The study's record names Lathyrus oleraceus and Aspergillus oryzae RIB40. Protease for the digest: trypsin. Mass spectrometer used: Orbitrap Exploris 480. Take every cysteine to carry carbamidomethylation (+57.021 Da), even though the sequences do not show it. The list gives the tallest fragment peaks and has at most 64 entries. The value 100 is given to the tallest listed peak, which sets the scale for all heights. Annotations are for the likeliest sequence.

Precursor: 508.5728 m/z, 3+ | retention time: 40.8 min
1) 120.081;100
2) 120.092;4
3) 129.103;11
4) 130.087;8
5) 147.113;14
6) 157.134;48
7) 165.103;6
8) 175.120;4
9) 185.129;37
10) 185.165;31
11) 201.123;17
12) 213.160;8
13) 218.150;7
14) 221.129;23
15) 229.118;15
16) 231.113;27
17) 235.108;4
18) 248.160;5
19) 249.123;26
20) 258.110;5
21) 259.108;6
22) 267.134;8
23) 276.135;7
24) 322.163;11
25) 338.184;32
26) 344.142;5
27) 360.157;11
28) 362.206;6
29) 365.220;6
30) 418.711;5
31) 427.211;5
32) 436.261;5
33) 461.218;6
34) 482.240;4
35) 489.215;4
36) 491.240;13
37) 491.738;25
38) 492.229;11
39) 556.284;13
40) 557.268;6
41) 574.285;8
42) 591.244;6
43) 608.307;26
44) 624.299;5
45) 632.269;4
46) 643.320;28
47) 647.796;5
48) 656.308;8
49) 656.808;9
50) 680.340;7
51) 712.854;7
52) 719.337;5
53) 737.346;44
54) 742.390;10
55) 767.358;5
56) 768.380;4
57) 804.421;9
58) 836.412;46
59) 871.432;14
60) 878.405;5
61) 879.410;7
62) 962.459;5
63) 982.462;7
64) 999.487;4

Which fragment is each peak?
y1+ +K (147.113); y2+ +T (248.160); y3+ +N (362.206); y5+ +GH (556.284); y6+ +S (643.320); y6++ (322.163); y7+ +V (742.390); y8+ +E (871.432); y9+ +Q (999.487); y11++ +TF (624.299); y1-H2O+ (129.103); y1-NH3+ (130.087); y4-NH3+ (482.240); y8-H2O++ (427.211); y9-NH3+ (982.462); y9-H2O++ (491.240); y9-NH3++ (491.738); b2-H2O+ (259.108); b3-H2O+ (360.157); a2+ (249.123); Imm-F (120.081)

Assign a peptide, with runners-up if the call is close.
EFTFQEVSGHNTK
Estimated confidence: 0.99

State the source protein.
DNA, SC003 (AO090003000270, Q2ULU0, Aspergillus oryzae), residues 6 to 18.

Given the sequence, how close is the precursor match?
From the calculated m/z, 508.5757, an error of -5.7 ppm follows.

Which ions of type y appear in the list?
y1, y2, y3, y5, y6, y7, y8, y9 and y11.